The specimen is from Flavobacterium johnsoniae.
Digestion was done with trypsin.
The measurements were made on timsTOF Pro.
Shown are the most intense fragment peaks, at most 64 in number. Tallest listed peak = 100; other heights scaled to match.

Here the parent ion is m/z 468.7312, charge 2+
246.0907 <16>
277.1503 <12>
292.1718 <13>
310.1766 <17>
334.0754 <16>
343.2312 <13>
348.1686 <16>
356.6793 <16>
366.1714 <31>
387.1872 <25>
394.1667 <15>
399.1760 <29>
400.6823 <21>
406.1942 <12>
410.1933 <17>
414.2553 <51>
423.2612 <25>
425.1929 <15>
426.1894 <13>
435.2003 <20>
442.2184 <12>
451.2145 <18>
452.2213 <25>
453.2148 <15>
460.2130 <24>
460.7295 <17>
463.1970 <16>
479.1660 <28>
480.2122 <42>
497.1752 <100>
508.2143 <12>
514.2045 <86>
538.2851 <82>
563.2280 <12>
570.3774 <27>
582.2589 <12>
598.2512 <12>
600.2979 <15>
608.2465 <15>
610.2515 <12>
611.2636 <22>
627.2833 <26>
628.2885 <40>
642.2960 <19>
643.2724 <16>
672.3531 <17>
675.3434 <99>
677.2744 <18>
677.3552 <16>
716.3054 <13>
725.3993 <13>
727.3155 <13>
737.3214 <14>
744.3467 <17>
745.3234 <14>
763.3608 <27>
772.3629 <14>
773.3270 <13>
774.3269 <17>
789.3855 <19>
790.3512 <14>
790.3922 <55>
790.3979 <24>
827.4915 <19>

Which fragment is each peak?
310.1766 → y2
423.2612 → y3
538.2851 → y4
675.3434 → y5
789.3855 → y6
399.1760 → b3
514.2045 → b4
627.2833 → b5
790.3512 → b6
772.3629 → y6-17
497.1752 → b4-17
610.2515 → b5-17
773.3270 → b6-17
460.2130 → precursor-17^2

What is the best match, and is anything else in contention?
FNHDIYK [high, 99%]

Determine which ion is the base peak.
That's b4-17 at m/z 497.1752, in other words the first 4 residues (FNHD), charge 1+ after loss of ammonia.

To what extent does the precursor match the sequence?
From the calculated m/z, 468.7323, an error of -2.4 ppm follows.

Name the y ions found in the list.
y2, y3, y4, y5 and y6.

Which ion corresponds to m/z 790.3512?
The ion b6 accounts for m/z 790.3512: the first 6 residues (FNHDIY), charge 1+.